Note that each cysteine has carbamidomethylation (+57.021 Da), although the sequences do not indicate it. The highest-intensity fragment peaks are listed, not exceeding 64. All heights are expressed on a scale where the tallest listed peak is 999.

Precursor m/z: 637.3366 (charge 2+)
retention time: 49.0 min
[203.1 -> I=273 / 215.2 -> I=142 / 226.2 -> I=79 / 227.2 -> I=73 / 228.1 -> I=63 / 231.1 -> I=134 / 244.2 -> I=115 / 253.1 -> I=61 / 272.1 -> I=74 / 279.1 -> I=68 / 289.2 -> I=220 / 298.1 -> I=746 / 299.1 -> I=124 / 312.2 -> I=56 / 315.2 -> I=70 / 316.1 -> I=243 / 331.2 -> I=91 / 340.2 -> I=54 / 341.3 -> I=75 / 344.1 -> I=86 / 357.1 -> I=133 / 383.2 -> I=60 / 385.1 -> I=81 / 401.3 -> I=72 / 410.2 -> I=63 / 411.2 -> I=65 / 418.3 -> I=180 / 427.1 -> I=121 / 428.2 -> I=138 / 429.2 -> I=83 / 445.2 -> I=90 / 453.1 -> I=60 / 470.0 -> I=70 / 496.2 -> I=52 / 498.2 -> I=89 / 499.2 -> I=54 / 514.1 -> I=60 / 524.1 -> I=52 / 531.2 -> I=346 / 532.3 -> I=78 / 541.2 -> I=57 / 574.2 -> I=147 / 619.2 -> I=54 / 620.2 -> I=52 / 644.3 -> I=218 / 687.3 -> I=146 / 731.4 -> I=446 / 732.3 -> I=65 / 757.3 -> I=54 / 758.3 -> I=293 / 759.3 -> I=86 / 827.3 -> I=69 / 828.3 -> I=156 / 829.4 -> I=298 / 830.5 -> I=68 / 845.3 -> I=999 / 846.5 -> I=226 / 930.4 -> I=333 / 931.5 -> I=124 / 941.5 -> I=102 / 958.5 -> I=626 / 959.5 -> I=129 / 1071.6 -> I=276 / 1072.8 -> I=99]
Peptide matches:
1. DDITAAINELAK	99%
Modified residues: none; Chemical formula: C54H92N14O21; Calculated mass: 1272.6561 Da; Intensity explained: 26%; Cleavages seen: 7 of 11; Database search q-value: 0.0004; Protein match: Spore germination protein GerM (gerM, P39072); Organism: Bacillus subtilis; Stretches of unproven order: N8-E9, L10-K12
Marked peaks:
331.2 y3+
574.2 y5+
687.3 y6+
758.3 y7+
829.4 y8+
930.4 y9+
231.1 b2+
445.2 b4+
427.1 b4-H2O+
498.2 b5-H2O+
203.1 a2+
316.1 a3+
344.1 b3+ or y6++
759.3 y7+ M+1
830.5 y8+ M+1
931.5 y9+ M+1

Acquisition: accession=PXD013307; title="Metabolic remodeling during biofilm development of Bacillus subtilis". The sample comes from Bacillus subtilis subsp. subtilis NCIB 3610 = ATCC 6051 = DSM 10. Experimental condition: strain: NCIB 3610; material: pellicle biofilm cells; time: 28 h. The proteins had been digested by trypsin. For these spectra the fragmentation method was HCD. Low-resolution MS/MS; allow 0.5 m/z on fragment masses.